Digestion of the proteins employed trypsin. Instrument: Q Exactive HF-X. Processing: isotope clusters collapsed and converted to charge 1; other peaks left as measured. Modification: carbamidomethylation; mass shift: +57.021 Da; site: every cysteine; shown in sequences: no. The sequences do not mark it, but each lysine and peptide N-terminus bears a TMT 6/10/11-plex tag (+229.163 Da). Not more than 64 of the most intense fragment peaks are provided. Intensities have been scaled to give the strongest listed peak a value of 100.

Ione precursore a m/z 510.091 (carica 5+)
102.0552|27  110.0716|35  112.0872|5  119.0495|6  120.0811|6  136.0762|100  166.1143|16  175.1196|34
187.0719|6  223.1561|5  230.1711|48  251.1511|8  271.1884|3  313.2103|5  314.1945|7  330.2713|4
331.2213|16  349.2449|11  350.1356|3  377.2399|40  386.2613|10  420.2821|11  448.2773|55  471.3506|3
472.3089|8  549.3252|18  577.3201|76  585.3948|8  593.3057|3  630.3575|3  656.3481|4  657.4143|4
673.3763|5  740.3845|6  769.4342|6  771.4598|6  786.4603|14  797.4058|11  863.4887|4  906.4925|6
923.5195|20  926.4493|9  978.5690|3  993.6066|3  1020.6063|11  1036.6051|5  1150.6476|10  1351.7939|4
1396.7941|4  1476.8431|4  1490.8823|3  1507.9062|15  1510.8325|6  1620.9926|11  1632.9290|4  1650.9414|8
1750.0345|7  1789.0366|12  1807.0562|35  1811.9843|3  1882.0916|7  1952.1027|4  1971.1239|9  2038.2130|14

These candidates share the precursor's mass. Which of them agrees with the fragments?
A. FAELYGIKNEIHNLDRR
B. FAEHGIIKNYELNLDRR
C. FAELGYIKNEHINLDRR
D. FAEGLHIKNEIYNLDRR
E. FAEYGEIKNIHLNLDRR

Option E: FAEYGEIKNIHLNLDRR. Count of matched b and y ions: 8 for A, 8 for B, 9 for C, 7 for D and 20 for E.

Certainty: 99%
Fragment matches: 102.0552 [imm. E] | 110.0716 [imm. H] | 112.0872 [imm. R-NH3] | 120.0811 [imm. F] | 136.0762 [imm. Y] | 166.1143 [y2^2+] | 175.1196 [y1] | 187.0719 [internal GE] | 223.1561 [internal IH-CO] | 230.1711 [tag ion] | 251.1511 [internal IH] | 313.2103 [y2-H2O] | 314.1945 [y2-NH3] | 331.2213 [y2] | 349.2449 [a1] | 350.1356 [internal EYG] | 377.2399 [b1] | 420.2821 [a2] | 448.2773 [b2] | 471.3506 [internal IK] | 472.3089 [internal KN] | 549.3252 [a3] | 577.3201 [b3] | 585.3948 [internal IKN] | 656.3481 [y5-NH3] | 657.4143 [internal GEIK] | 673.3763 [y5] | 740.3845 [b4] | 769.4342 [y6-NH3] | 786.4603 [y6] | 797.4058 [b5] | 906.4925 [y7-NH3] | 923.5195 [y7] | 926.4493 [b6] | 1036.6051 [y8] | 1150.6476 [y9] | 1396.7941 [b8] | 1490.8823 [y10-NH3] | 1507.9062 [y10] | 1510.8325 [b9] | 1620.9926 [y11] | 1750.0345 [y12] | 1789.0366 [y13-H2O] | 1807.0562 [y13] | 1952.1027 [y14-H2O]